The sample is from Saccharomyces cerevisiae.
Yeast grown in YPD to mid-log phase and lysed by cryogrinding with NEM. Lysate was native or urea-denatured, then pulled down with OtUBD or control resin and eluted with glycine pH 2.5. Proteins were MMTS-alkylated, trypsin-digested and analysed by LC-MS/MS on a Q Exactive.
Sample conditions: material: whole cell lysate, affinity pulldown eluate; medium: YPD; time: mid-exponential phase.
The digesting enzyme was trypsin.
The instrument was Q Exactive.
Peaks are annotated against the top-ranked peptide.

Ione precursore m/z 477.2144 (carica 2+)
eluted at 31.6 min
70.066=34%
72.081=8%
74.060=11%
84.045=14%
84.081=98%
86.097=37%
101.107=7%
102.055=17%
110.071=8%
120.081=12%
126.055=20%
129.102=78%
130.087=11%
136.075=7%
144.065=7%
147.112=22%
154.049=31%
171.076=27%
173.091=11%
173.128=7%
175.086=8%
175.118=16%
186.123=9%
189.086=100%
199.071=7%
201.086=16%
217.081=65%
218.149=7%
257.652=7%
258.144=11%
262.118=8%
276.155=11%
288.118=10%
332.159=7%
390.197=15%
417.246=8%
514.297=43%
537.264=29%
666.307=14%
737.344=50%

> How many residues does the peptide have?
Its length is 8 residues.

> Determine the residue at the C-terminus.
K, that is, lysine.

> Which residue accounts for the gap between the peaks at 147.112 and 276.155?
Gap 129.043: glutamate (E), residue mass 129.043.

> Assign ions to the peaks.
147.112: y1 +K, 276.155: y2 +E, 390.197: y3 +N, 537.264: y4 +F, 666.307: y5 +E, 737.344: y6 +A, 217.081: b2 +SE, 288.118: b3 +A, 129.102: y1-H2O, 130.087: y1-NH3, 258.144: y2-H2O, 199.071: b2-H2O, 189.086: a2, 84.045: imm. E-H2O, 84.081: imm. K-NH3, 101.107: imm. K, 102.055: imm. E, 120.081: imm. F

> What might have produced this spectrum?
1) SEAEFNEK: 99%